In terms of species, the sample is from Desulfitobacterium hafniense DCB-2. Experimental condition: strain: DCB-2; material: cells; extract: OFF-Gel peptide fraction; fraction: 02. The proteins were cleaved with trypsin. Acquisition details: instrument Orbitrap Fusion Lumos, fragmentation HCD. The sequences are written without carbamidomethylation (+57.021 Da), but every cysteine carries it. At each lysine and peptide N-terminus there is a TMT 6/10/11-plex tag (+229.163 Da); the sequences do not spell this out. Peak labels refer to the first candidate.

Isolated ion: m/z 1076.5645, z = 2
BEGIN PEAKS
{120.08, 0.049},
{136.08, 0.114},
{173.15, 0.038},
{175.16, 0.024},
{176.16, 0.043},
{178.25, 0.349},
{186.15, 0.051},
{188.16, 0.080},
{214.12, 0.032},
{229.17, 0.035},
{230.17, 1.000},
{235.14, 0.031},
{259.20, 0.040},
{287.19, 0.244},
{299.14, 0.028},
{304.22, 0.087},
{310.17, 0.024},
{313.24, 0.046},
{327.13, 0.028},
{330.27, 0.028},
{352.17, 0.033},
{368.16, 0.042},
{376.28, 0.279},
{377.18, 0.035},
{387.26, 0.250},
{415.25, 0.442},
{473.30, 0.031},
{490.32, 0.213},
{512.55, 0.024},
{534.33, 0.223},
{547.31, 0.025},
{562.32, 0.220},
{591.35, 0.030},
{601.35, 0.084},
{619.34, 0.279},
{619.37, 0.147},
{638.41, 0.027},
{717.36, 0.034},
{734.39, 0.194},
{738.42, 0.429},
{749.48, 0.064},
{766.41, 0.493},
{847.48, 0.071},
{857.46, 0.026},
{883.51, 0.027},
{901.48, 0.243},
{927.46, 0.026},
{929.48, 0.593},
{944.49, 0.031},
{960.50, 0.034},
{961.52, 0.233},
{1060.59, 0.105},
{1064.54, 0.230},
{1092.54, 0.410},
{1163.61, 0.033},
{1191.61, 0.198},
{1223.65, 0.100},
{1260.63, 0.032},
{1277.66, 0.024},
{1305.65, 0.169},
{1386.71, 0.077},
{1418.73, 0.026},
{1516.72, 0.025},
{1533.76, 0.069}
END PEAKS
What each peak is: 376.28 is y1 +K | 490.32 is y2 +N | 619.37 is y3 +E | 734.39 is y4 +D | 847.48 is y5 +I | 961.52 is y6 +N | 1060.59 is y7 +V | 1223.65 is y8 +Y | 1386.71 is y9 +Y | 287.19 is b1 +G | 415.25 is b2 +Q | 562.32 is b3 +F | 619.34 is b4 +G | 766.41 is b5 +F | 929.48 is b6 +Y | 1092.54 is b7 +Y | 1191.61 is b8 +V | 1305.65 is b9 +N | 1418.73 is b10 +I | 1533.76 is b11 +D | 473.30 is y2-NH3 | 601.35 is y3-H2O | 717.36 is y4-NH3 | 944.49 is y6-NH3 | 1516.72 is b11-NH3 | 259.20 is a1 | 387.26 is a2 | 534.33 is a3 | 591.35 is a4 | 738.42 is a5 | 901.48 is a6 | 1064.54 is a7 | 1163.61 is a8 | 1277.66 is a9 | 214.12 is internal VN | 299.14 is internal YY-CO | 327.13 is internal YY | 352.17 is internal FGF | 368.16 is internal GFY | 377.18 is internal YVN | 120.08 is imm. F | 136.08 is imm. Y | 230.17 is whole tag
Match: GQFGFYYVNIDENK (0.99)
Modified residues: only the fixed ones
Calculated mass: 2151.1043 Da
Mass error: +4.7 ppm
Bond coverage: 13 of 13
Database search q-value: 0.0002